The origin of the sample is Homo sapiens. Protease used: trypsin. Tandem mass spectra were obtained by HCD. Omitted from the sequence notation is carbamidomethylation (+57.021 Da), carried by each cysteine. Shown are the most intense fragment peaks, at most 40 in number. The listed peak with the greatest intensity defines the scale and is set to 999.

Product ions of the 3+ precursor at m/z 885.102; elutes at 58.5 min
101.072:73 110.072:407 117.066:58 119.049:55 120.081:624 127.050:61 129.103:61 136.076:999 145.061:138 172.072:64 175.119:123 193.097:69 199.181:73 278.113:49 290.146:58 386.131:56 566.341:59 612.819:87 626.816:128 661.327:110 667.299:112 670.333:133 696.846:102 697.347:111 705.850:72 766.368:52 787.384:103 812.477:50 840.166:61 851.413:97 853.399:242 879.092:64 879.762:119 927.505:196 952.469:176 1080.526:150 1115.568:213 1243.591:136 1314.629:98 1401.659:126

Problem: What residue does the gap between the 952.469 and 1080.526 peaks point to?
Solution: The gap equals 128.057 and corresponds to glutamine (Q), which has a residue mass of 128.059.

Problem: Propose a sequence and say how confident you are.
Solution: PRNVVFVDMGHSAYQVSVCAFNR
Probability correct: 0.99

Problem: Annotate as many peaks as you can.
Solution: 136.08 (imm Y), 120.08 (imm F), 110.07 (imm H), 853.40 (y7), 1115.57 (b10), 927.51 (b8), 952.47 (y8), 1080.53 (y9), 1243.59 (y10), 670.33 (b12++), 626.82 (b11++), 1401.66 (y12), 175.12 (y1), 667.30 (y5), 697.35 (b13-H2O++ 13C), 661.33 (b12-H2O++), 787.38 (b14++), 696.85 (b13-H2O++), 1314.63 (y11), 851.41 (b15++), 101.07 (imm Q), 705.85 (b13++), 879.09 (prec-H2O+++), 566.34 (b5), 766.37 (y6), 812.48 (b7)

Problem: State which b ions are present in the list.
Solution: b5, b7, b8, b10, b11, b12, b13, b14 and b15.

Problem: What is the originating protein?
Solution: Heat shock 70 kDa protein 4 (HSPA4, P34932), residues 195 to 217.

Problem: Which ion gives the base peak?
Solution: What appears at m/z 136.076 is imm Y, namely the immonium ion of tyrosine.